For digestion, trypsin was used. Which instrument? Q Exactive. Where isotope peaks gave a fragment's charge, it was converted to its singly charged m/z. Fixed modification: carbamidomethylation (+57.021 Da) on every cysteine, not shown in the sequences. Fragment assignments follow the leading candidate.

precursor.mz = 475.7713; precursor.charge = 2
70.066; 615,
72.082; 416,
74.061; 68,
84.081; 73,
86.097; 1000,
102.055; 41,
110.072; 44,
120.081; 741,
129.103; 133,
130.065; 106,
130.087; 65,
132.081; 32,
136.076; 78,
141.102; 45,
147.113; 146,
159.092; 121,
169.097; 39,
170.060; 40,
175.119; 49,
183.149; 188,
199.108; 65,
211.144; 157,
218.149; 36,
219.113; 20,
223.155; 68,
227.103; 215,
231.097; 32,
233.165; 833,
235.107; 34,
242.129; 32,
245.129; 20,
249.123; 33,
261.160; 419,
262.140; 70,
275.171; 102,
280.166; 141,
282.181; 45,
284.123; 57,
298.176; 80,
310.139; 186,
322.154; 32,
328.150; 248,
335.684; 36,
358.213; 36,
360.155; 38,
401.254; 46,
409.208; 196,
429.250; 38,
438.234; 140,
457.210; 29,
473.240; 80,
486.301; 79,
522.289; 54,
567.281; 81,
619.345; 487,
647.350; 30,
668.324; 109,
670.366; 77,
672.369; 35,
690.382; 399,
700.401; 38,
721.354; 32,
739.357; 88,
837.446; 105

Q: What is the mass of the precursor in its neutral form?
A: 949.528 Da, which is the difference m/z − 1.00728 multiplied by 2.

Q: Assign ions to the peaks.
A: 70.07 immonium P, 84.08 immonium K-NH3, 86.10 immonium L/I, 120.08 immonium F, 129.10 y1-H2O, 130.09 y1-NH3, 141.10 AP-CO internal, 147.11 y1, 169.10 AP internal, 183.15 PL-CO internal, 211.14 PL internal, 219.11 FA internal, 233.17 a2, 261.16 b2, 262.14 y2, 282.18 APL internal, 358.21 PLF internal, 401.25 a4, 409.21 y3, 429.25 b4, 473.24 PLFD internal, 522.29 y4, 619.35 y5, 672.37 y6-H2O, 690.38 y6, 837.45 y7

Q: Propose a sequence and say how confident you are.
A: LFAPLFDK (secure, 99%)

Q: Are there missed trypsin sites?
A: The peptide contains none.

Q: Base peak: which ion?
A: m/z 86.097 corresponds to immonium L/I, i.e. the immonium ion of leucine or isoleucine.